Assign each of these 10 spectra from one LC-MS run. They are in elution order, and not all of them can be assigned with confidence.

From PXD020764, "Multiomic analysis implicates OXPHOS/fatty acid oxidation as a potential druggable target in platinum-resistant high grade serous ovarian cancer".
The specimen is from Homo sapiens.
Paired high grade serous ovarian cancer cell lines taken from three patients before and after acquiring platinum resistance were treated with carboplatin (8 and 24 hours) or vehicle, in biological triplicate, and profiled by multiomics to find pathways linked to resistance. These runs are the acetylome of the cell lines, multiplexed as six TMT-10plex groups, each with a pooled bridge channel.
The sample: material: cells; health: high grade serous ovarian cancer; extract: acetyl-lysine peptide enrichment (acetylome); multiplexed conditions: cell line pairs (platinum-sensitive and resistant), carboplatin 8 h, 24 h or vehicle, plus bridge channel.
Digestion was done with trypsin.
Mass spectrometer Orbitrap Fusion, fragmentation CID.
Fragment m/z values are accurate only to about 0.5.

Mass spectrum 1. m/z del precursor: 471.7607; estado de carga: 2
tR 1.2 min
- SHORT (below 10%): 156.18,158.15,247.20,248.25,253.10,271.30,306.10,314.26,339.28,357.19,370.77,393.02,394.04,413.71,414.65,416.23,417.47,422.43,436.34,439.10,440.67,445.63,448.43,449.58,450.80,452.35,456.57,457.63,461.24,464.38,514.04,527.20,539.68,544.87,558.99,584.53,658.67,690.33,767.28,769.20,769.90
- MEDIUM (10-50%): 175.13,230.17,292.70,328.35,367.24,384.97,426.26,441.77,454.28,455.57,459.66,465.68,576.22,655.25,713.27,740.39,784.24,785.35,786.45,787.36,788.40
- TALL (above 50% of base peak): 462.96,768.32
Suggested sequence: unassigned
Measured neutral mass: 941.507 Da

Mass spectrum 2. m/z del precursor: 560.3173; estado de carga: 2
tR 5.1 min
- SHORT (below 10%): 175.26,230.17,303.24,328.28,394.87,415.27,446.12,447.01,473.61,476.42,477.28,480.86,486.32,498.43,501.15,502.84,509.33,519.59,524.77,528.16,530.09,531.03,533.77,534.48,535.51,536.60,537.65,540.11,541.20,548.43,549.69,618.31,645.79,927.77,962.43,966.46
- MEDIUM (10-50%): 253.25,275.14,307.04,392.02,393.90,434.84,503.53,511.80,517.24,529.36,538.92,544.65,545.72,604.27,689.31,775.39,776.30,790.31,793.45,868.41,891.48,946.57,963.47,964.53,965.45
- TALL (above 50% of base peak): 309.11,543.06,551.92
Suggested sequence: none found
Measured neutral mass: 1118.620 Da

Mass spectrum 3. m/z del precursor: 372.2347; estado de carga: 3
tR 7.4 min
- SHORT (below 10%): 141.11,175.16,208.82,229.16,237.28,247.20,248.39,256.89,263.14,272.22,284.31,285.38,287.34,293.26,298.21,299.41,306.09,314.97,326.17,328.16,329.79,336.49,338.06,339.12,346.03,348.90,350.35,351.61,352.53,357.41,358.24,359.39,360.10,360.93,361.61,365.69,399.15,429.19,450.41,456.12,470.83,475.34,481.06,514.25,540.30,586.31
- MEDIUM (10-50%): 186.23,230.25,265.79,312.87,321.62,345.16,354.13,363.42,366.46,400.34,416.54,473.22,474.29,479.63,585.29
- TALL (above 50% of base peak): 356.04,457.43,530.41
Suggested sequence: no peptide assigned
Measured neutral mass: 1113.682 Da

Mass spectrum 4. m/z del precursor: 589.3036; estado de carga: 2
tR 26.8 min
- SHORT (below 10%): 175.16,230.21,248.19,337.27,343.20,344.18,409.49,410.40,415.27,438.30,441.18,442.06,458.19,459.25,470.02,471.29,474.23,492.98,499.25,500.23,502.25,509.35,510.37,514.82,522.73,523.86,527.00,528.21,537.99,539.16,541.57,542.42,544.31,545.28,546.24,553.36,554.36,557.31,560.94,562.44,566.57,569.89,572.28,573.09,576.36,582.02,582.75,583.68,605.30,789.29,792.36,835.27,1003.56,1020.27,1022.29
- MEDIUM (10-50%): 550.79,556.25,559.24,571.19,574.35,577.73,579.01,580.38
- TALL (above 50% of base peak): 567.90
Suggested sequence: none found
Measured neutral mass: 1176.593 Da

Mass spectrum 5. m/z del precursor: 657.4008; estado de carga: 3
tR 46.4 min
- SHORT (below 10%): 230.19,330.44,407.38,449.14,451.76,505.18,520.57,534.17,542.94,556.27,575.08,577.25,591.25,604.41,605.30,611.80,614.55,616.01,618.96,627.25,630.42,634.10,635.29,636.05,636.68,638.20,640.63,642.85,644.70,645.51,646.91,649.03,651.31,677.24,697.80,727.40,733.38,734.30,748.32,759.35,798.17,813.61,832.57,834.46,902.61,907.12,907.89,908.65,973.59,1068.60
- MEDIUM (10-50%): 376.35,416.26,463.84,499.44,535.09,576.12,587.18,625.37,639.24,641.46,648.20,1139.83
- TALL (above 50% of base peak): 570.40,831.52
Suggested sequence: unidentified
Measured neutral mass: 1969.181 Da

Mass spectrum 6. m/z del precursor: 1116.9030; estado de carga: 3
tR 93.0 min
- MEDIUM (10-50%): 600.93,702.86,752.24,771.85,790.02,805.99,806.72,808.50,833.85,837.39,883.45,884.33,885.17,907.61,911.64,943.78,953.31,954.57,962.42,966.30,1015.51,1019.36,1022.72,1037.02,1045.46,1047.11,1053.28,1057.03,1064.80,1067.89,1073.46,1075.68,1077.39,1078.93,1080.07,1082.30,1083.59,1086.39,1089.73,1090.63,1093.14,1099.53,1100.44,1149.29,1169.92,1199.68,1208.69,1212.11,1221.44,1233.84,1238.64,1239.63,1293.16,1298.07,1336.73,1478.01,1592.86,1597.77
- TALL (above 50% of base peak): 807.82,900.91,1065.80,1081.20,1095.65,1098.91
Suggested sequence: unknown
Measured neutral mass: 3347.687 Da

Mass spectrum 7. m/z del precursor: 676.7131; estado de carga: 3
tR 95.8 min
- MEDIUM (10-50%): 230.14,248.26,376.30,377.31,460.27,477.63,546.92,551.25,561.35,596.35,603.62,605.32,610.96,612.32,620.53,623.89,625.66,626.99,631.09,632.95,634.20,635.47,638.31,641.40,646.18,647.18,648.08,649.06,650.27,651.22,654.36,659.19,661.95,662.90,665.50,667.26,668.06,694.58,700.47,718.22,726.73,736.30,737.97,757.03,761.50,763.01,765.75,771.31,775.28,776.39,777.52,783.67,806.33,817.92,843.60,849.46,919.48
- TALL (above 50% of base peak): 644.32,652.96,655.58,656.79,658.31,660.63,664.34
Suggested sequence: unidentified
Measured neutral mass: 2027.117 Da

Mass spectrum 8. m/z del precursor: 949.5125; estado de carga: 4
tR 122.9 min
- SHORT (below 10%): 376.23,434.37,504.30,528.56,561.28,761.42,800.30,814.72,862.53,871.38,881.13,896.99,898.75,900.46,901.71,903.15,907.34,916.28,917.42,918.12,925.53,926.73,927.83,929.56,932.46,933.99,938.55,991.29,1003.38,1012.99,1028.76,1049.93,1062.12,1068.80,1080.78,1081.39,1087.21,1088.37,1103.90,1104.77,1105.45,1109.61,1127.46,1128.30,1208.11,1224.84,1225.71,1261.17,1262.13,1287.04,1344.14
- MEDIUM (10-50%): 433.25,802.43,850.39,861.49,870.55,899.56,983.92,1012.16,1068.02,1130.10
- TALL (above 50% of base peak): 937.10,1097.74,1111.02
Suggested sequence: (tmt)-SDMPTPGTSATPGLRPGLGK(ac)PPAIDPLVNQAAAGLR (0.85); alternatively something else (0.15)
Taxon: Homo sapiens
Measured neutral mass: 3794.021 Da
Residues the ladder does not order: S1-T5, P6-T11, P12-R15, P16-L18, K20-D25, P26-L27, N29-R36
Explained peaks:
b5 761.42
y8 800.30
y16^2 or y24-H2O^3 802.43
b15^2 850.39
y9 899.56
y9 M+1 900.46
b18^2 983.92
b19^2 1012.16
y11 1109.61
y25^2 1261.17

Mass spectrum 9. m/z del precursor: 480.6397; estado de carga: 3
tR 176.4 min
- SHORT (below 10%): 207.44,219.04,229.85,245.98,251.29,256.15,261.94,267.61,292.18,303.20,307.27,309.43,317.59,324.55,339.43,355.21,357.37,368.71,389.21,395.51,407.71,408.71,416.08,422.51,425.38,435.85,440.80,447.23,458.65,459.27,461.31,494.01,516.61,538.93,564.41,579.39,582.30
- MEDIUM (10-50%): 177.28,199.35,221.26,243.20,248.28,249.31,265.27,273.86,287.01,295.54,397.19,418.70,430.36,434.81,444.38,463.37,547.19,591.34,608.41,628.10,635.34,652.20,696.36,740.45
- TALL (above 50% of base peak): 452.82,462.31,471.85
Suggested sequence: unknown
Measured neutral mass: 1438.897 Da

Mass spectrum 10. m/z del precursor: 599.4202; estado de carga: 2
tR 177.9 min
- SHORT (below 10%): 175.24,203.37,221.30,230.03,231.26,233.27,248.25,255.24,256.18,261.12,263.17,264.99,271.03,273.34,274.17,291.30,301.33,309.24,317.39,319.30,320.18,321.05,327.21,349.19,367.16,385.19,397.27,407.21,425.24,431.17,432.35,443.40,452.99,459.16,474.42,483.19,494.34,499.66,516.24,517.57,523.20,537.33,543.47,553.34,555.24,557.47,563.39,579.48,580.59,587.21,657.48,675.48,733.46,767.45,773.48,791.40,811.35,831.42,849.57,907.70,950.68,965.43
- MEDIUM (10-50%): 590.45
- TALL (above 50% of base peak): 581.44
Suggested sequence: no confident match
Measured neutral mass: 1196.826 Da